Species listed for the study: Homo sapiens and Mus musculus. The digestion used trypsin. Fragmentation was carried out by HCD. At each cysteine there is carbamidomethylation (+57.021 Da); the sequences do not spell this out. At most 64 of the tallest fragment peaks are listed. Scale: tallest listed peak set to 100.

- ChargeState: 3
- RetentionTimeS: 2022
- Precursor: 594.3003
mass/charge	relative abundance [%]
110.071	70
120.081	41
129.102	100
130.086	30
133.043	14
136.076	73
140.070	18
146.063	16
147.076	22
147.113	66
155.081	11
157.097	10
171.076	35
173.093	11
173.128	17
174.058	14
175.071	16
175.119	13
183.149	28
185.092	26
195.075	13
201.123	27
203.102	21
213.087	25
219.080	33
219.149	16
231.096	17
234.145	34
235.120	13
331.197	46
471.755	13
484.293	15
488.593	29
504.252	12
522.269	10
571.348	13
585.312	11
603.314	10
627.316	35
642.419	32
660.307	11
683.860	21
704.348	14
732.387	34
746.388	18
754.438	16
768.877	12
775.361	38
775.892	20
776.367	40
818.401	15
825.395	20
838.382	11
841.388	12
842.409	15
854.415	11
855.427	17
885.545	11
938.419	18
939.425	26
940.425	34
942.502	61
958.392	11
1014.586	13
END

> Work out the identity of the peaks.
H immonium: 110.071
y1-H2O: 129.102
y1-NH3: 130.086
y1: 147.113
y3-H2O²⁺: 157.097
a2: 203.102
b2-H2O: 213.087
b2: 231.096
y2: 234.145
y3: 331.197
y8²⁺: 471.755
y13³⁺: 488.593
int. PISSH: 522.269
y11²⁺: 627.316
y12²⁺: 683.860
y13²⁺: 732.387
y6: 746.388
y8: 942.502

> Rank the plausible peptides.
1) ETSPISSHPVTWQPSK	0.99